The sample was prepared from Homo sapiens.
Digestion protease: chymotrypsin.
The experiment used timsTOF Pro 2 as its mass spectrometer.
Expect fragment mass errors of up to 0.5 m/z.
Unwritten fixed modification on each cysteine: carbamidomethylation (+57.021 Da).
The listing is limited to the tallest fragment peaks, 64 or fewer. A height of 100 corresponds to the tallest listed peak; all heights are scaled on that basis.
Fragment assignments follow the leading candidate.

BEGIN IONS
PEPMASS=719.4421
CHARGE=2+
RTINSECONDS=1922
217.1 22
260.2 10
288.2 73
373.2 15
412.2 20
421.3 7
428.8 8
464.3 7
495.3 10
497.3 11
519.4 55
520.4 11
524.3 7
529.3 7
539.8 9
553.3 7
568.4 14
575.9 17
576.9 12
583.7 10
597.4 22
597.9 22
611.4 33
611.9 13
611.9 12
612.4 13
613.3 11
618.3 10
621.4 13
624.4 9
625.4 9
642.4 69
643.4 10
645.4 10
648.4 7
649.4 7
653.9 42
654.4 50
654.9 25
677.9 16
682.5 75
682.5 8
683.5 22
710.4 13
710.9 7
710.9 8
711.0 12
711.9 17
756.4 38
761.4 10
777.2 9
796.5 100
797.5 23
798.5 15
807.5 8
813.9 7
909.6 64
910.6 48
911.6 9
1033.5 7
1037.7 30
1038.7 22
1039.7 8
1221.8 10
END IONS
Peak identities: y6 at 682.5 | y7 at 796.5 | y8 at 909.6 | y9 at 1037.7 | y9^2 at 519.4 | y10^2 at 575.9 | y11 at 1221.8 | y11^2 at 611.4 | b2 at 217.1 | b3 at 288.2 | b5 at 529.3 | b6 at 642.4 | b7 at 756.4 | b11^2 at 597.4 | b12^2 at 653.9 | y5-NH3 at 568.4 | b6-H2O at 624.4 | a3 at 260.2 | a4 at 373.2 | precursor-H2O^2 at 710.4 | b6+i at 643.4 | y7+i at 797.5 | y9+i at 1038.7
Sequence: TDAIKLNPRLAIL 99%
Precursor mass error: -1.3 ppm
Bond coverage: 8 of 12
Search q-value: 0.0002
Order not fixed by the main ion series: T1-D2, P8-A11